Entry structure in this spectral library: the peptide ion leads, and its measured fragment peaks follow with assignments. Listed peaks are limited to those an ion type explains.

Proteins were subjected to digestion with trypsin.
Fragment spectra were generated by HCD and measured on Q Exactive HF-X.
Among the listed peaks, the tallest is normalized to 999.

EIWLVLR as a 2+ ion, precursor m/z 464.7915
102.057 35 a1
158.094 20 y1-NH3
159.094 858 imm W
175.121 220 y1
185.167 29 internal LV-CO
213.163 33 internal LV
215.142 824 a2
225.126 60 b2-H2O
243.137 95 b2
271.179 67 y2-NH3
272.179 139 internal IW-CO
288.207 327 y2
300.175 91 internal IW
335.212 315 y5-NH3(2+)
343.727 45 y5(2+)
370.249 28 y3-NH3
387.276 667 y3
399.245 31 internal WLV
411.208 255 b3-H2O
429.221 25 b3
500.362 787 y4
524.294 28 b4-H2O
669.417 24 y5-NH3
686.443 999 y5
Confidence: 0.99

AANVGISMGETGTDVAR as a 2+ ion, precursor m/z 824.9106
115.088 31 a2
143.083 88 b2
175.122 77 y1
186.091 29 internal AN
186.126 123 internal NV-CO
214.121 89 internal NV
229.132 24 a3
246.160 72 y2
257.128 557 b3
271.143 73 internal NVG
285.160 27 internal ANV
328.202 275 y3-NH3
342.183 42 internal ANVG
345.229 133 y3
356.196 151 b4
385.224 47 a5
396.192 167 b5-NH3
413.220 200 b5
460.260 28 y4
498.311 58 a6
509.279 232 b6-NH3
526.306 104 b6
595.327 26 b7-H2O
618.328 109 y6
696.850 24 y14(2+)
719.378 180 y7
727.356 23 b8-NH3
815.899 30 precursor-H2O(2+)
816.408 41 precursor-H2O(2+) 13C
848.421 75 y8
905.444 565 y9
1036.485 270 y10
1105.509 38 y11-H2O
1123.519 999 y11
1236.604 191 y12
1275.616 37 y13-H2O
1293.628 677 y13
1392.692 47 y14
Confidence: 0.99